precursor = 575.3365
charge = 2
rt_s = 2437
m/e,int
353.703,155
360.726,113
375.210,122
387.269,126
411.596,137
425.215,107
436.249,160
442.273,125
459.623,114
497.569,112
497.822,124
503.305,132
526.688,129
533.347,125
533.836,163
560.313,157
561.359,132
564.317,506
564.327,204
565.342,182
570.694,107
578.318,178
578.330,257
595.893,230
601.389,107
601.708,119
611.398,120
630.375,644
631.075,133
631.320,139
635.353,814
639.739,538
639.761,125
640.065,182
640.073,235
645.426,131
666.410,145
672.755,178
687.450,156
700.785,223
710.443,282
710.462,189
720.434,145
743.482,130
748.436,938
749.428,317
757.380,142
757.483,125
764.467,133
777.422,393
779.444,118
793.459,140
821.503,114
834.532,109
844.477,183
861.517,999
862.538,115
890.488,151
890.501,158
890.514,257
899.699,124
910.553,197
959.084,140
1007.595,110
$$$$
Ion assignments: y8 910.553, y9 +P 1007.595, b6 578.330, b8 +QA 777.422, b9 +L 890.514, b6-H2O 560.313
Rank 1: AAPPQLQALLQ 0.90
Mods: none | Matched intensity: 10% | Cleavages seen: 5 of 10 | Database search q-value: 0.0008 | Source protein: Peroxisomal membrane protein 4 (Pxmp4, Q9JJW0) | Organism: Mus musculus | Precursor neutral mass: 1148.658 Da | Order taken from the database: P4-L6, Q7-A8, L10-Q11

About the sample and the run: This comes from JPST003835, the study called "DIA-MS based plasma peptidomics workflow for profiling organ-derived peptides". Source organism: Mus musculus. Experimental condition: material: liver; extract: endogenous peptide extract. Digestion: none; peptides measured without protease treatment. The instrument in this experiment was timsTOF HT.